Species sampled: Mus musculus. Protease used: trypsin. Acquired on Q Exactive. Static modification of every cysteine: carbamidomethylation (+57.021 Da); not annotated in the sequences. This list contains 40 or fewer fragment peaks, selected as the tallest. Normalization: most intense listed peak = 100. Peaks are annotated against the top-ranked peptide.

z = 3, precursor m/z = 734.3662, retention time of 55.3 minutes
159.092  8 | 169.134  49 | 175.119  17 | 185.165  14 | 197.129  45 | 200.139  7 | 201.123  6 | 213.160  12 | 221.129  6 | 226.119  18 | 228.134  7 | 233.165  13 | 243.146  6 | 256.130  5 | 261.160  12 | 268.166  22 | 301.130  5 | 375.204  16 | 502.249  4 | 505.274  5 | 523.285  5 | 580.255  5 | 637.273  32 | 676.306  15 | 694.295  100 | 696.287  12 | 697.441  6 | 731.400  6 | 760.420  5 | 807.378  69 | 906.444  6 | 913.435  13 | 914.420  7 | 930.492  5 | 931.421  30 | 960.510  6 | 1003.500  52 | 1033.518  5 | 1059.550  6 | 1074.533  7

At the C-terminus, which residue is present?
R (arginine).

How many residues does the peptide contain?
Its length is 21 residues.

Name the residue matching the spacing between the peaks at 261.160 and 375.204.
Subtraction gives 114.044, which matches the residue mass of asparagine (N) (114.043).

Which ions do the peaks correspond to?
175.12  y1
580.26  y5
637.27  y6
694.30  y7
807.38  y8
906.44  y9
1003.50  y10
502.25  y10(2+)
1074.53  y11
261.16  b2
375.20  b3
676.31  b5
931.42  b8
243.15  b2-18
913.44  b8-18
914.42  b8-17
233.17  a2
169.13  int(PV-28)
185.17  int(VI-28)
197.13  int(PV)
200.14  int(LN-28)
213.16  int(VI)
228.13  int(LN)
256.13  int(PGT)
268.17  int(PVA)
301.13  int(NW)
523.29  int(PGTPVA)
159.09  imm. W

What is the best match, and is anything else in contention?
FLNWDPGTPVAPVIGGSSCAR, confident, 99%

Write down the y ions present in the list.
y1, y5, y6, y7, y8, y9, y10 and y11.

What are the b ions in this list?
b2, b3, b5 and b8.